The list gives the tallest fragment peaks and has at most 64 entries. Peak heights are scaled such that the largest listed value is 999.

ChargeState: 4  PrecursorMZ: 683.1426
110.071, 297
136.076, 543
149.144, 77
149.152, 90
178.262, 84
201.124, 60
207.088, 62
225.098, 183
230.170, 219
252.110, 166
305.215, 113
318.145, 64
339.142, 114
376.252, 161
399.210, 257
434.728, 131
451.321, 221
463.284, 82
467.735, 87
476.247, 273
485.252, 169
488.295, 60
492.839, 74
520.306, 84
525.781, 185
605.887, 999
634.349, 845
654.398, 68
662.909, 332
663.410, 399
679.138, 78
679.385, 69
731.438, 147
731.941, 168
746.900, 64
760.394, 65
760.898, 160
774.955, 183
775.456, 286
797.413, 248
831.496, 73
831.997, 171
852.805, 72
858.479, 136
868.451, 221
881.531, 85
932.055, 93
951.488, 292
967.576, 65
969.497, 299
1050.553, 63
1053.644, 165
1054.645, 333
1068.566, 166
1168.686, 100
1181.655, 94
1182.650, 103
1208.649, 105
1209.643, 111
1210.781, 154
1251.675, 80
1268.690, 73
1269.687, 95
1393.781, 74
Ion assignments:
- 451.321: y1 +K(tmtpro)
- 492.839: y3++ +TK(tmtpro)
- 605.887: y5++ +PE
- 662.909: y6++ +N
- 731.438: y7++ +H
- 774.955: y8++ +S
- 831.496: y9++ +I
- 376.252: b1 +(tmtpro)-A
- 463.284: b2 +S
- 520.306: b3 +G
- 634.349: b4 +N
- 797.413: b5 +Y
- 868.451: b6 +A
- 969.497: b7 +T
- 1068.566: b8 +V
- 1181.655: b9 +I
- 1268.690: b10 +S
- 760.394: b12++ +HN
- 654.398: y6-NH3++
- 951.488: b7-H2O
- 1050.553: b8-H2O
- 201.124: internal-TV
- 207.088: internal-SH-H2O
- 225.098: internal-SH
- 252.110: internal-HN
- 339.142: internal-SHN
- 110.071: imm. H
- 136.076: imm. Y
- 305.215: cleaved tag
- 663.410: y6++ isotope
- 731.941: y7++ isotope
- 775.456: y8++ isotope
- 1182.650: b9 isotope
- 1269.687: b10 isotope
Peptide matches:
1. (tmtpro)-ASGNYATVISHNPETK(tmtpro)K(tmtpro)	confident
Calculated mass: 2728.5330 Da
Bonds covered: 14 of 16
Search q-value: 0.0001
Neutral mass: 2728.541 Da
Residues the ladder does not order: P13-E14, T15-K16

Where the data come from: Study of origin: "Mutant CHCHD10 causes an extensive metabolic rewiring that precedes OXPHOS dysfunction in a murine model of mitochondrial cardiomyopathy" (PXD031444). This sample is of Mus musculus origin. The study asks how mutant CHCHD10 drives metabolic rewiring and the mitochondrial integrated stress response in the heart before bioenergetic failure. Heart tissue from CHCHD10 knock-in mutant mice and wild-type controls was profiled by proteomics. Conditions of this sample: material: heart. The sample was digested using trypsin. Run on Orbitrap Fusion Lumos, fragmented with HCD.